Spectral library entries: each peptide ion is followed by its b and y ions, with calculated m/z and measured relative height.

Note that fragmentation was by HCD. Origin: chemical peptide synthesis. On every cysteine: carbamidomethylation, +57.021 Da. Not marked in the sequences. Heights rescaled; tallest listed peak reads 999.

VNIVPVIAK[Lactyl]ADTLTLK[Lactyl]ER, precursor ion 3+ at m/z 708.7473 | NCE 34
175.119 215 y1
214.119 999 b2
304.162 137 y2
327.203 859 b3
359.708 19 y5^2
426.271 181 b4
504.278 271 y3
523.324 49 b5
617.362 260 y4
622.392 48 b6
718.409 692 y5
735.476 26 b7
806.513 31 b8
831.493 293 y6
849.985 31 y14^2
932.541 290 y7
1047.568 483 y8
1118.605 628 y9
1318.721 209 y10
1389.758 298 y11
1502.842 101 y12

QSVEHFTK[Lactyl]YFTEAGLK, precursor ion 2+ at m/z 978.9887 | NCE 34
147.113 630 y1
216.098 277 b2
260.197 444 y2
315.166 143 b3
317.218 833 y3
388.255 969 y4
444.209 107 b4
515.254 84 b8^2
517.298 431 y5
581.268 340 b5
596.785 88 b9^2
618.346 443 y6
720.843 71 b11^2
728.336 234 b6
757.388 395 y12^2
765.414 441 y7
829.384 167 b7
871.443 102 y14^2
928.477 638 y8
1029.500 230 b8
1128.594 349 y9
1192.563 331 b9
1229.641 999 y10
1339.632 163 b10
1376.710 979 y11
1513.769 416 y12
1642.811 112 y13

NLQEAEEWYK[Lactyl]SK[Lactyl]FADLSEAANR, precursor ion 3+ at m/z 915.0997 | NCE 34
175.119 171 y1
228.134 143 b2
289.162 174 y2
356.193 206 b3
360.199 180 y3
431.236 412 y4
485.235 158 b4
556.273 83 b5
560.279 253 y5
647.311 744 y6
685.315 93 b6
760.395 595 y7
790.899 22 y13^2
814.358 129 b7
875.422 706 y8
946.459 958 y9
1000.437 164 b8
1093.527 999 y10
1094.513 603 y17^2
1163.500 135 b9
1293.643 216 y11
1363.616 81 b10
1380.675 520 y12
1450.649 30 b11
1580.792 113 y13
1743.855 33 y14

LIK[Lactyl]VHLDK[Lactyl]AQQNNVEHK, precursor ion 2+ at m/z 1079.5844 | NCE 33
147.113 44 y1
227.175 69 b2
284.172 539 y2
413.214 168 y3
427.292 999 b3
512.283 100 y4
526.360 129 b4
626.326 70 y5
663.419 328 b5
740.369 72 y6
776.503 233 b6
816.908 231 y13^2
866.442 146 y14^2
868.427 60 y7
891.530 230 b7
966.500 156 y15^2
996.486 127 y8
1006.532 93 b16^2
1023.042 77 y16^2
1067.523 209 y9
1091.646 202 b8
1162.683 187 b9
1267.639 222 y10
1290.742 77 b10
1382.666 327 y11
1418.800 81 b11
1495.750 305 y12
1632.809 318 y13
1646.886 60 b13
1731.877 64 y14
1745.954 89 b14
1874.997 95 b15

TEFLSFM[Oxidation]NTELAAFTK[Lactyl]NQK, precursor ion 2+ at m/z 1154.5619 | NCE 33
147.113 564 y1
231.098 999 b2
378.166 637 b3
389.214 358 y3
690.378 560 y5
908.484 353 y7
979.521 452 y8
1092.605 235 y9
1322.695 347 y11
1436.738 312 y12

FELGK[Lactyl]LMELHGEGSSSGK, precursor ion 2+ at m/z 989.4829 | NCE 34
147.113 234 y1
204.134 141 y2
277.118 894 b2
291.166 177 y3
378.198 103 y4
390.202 140 b3
447.224 89 b4
465.230 109 y5
522.252 341 y6
647.340 131 b5
651.294 89 y7
666.317 49 y13^2
708.316 999 y8
760.424 51 b6
766.375 60 y14^2
794.885 82 y15^2
845.375 872 y9
851.427 260 y16^2
958.459 458 y10
1020.507 86 b8
1087.501 377 y11
1218.542 808 y12
1270.650 57 b10
1331.626 720 y13
1531.742 105 y14
1588.764 277 y15
1701.848 72 y16

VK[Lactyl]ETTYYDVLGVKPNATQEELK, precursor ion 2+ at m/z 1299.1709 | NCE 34
147.113 75 y1
260.197 147 y2
300.192 700 b2
429.234 364 b3
518.282 89 y4
530.282 123 b4
631.330 75 b5
747.388 130 y6
818.425 94 y7
1029.521 999 y9
1157.616 511 y10
1256.684 84 y11
1313.706 358 y12
1426.790 281 y13
1525.858 189 y14
1803.949 90 y16

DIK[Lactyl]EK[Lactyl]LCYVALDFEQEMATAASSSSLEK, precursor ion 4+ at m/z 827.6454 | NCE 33
147.113 398 y1
195.123 113 y3^2
229.118 342 b2
276.155 189 y2
379.700 177 b5^2
429.234 466 b3
436.242 224 b6^2
476.271 317 y4
558.277 240 b4
563.304 304 y5
650.336 459 y6
737.368 997 y7
758.393 701 b5
808.405 999 y8
871.477 566 b6
879.442 689 y9
980.490 854 y10
1051.527 561 y11
1182.567 380 y12
1311.610 180 y13

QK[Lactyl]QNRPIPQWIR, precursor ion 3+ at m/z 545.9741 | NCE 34
175.119 193 y1
288.203 43 y2
329.182 52 b2
350.200 215 y5^2
364.196 34 b5^2
412.722 11 b6^2
455.269 10 y7^2
474.282 168 y3
517.791 8 b8^2
533.319 46 y8^2
581.820 32 b9^2
590.341 240 y9^2
602.341 147 y4
654.370 585 y10^2
699.394 999 y5
727.385 10 b5
754.428 172 y11^2
812.478 37 y6
909.531 235 y7
937.521 20 b7

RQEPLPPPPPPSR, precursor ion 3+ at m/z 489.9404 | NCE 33
143.087 11 b2^2
175.119 146 y1
207.608 7 b3^2
228.632 7 y4^2
256.135 31 b4^2
277.158 116 y5^2
285.167 20 b2
312.677 28 b5^2
325.685 231 y6^2
359.204 15 y3
361.203 59 b6^2
374.211 244 y7^2
414.210 177 b3
422.737 134 y8^2
456.257 132 y4
511.262 150 b4
553.309 370 y5
555.309 8 b10^2
624.346 999 b5
650.362 544 y6
721.399 22 b6
747.415 348 y7
844.468 74 y8

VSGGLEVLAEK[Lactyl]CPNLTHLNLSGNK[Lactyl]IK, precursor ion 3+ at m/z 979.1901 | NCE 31
147.113 48 y1
187.108 154 b2
244.129 277 b3
260.197 183 y2
301.151 360 b4
414.235 377 b5
460.313 61 y3
543.277 999 b6
574.356 41 y4
598.343 92 y10^2
631.377 212 y5
642.346 352 b7
648.867 57 y11^2
705.409 55 y12^2
718.409 251 y6
755.430 211 b8
762.431 103 y13^2
810.957 513 y14^2
826.467 50 b9
831.493 103 y7
939.475 18 b17^2
945.536 331 y8
955.509 46 b10
991.030 18 y16^2
1058.620 291 y9
1091.070 9 y18^2
1153.096 26 b21^2
1155.626 41 b11
1195.679 393 y10
1296.727 307 y11
1315.656 12 b12
1395.229 23 b25^2
1409.811 38 y12
1523.854 19 y13
1620.907 343 y14

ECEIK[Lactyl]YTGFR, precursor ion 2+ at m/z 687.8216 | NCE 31
175.119 184 y1
322.187 40 y2
366.665 1 b5^2
379.209 272 y3
422.222 61 y6^2
478.764 42 y7^2
480.257 470 y4
498.721 5 b7^2
543.285 2 y8^2
600.766 3 b9^2
643.320 999 y5
843.436 981 y6
956.520 431 y7
1053.456 1 b8
1085.563 440 y8
1200.524 1 b9

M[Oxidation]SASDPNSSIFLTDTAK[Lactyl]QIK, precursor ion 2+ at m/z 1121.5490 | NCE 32
147.113 123 y1
235.075 947 b2
260.197 136 y2
306.112 589 b3
388.255 183 y3
393.144 156 b4
508.171 790 b5
588.372 240 y4
605.224 18 b6
659.409 144 y5
719.266 70 b7
760.456 315 y6
806.299 99 b8
867.967 485 y15^2
875.483 341 y7
893.331 105 b9
925.481 9 y16^2
976.531 689 y8
991.954 9 b18^2
1004.515 27 y18^2
1006.415 136 b10
1089.615 349 y9
1153.483 50 b11
1236.683 999 y10
1266.567 53 b12
1349.767 304 y11
1367.615 33 b13
1436.800 253 y12
1482.642 8 b14
1523.832 200 y13
1583.689 10 b15
1637.875 41 y14
1654.726 11 b16
1734.927 727 y15
1849.954 55 y16
1936.986 76 y17

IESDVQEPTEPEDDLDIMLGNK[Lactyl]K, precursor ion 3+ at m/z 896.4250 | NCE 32
147.113 999 y1
243.134 653 b2
330.166 455 b3
347.229 464 y2
381.713 25 y6^2
445.193 247 b4
461.272 179 y3
518.293 991 y4
544.261 187 b5
631.377 229 y5
667.337 195 y11^2
672.320 119 b6
762.418 266 y6
780.385 671 y13^2
801.362 600 b7
844.906 51 y14^2
898.415 72 b8
943.956 188 y16^2
990.529 330 y8
999.463 37 b9
1128.505 241 b10
1179.554 24 y20^2
1218.640 25 y10
1287.592 20 y22^2
1333.667 100 y11
1354.601 50 b12
1559.762 276 y13
1925.850 43 b17